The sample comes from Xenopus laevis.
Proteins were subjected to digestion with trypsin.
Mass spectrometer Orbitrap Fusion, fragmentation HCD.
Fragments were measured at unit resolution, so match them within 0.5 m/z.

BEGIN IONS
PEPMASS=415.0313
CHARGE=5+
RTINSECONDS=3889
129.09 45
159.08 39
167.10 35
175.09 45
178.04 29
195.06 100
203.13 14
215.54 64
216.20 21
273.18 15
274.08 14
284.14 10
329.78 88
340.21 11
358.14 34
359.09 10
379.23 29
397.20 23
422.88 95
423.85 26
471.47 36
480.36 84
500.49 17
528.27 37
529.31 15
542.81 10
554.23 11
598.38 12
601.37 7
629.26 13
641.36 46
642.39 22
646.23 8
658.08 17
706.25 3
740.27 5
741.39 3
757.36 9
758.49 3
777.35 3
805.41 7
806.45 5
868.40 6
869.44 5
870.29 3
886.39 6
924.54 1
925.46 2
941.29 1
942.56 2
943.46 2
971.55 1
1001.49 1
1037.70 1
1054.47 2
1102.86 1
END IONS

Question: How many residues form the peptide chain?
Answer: The peptide is 18 residues long.

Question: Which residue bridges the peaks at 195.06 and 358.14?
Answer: gap=163.08; residue=tyrosine (Y); residue mass=163.06

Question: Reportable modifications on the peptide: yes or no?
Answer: Negative.

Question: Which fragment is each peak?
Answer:
175.09 → y1
215.54 → y3^2+
273.18 → y4^2+
329.78 → y5^2+
422.88 → y7^2+
480.36 → y8^2+
195.06 → b2
358.14 → b3
629.26 → b6
886.39 → b8
500.49 → b9^2+
641.36 → y5-NH3
178.04 → b2-NH3
340.21 → b3-H2O
554.23 → b5-H2O
868.40 → b8-H2O
167.10 → a2
601.37 → a6
379.23 → b7^2+ or y6^2+
658.08 → y11^2+ or b12^2+
757.36 → b7 or y6
359.09 → b3 M+1
642.39 → y5-NH3 M+1

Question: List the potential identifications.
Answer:
- GHYTIGKELIDSVLDRVR (secure, 99%)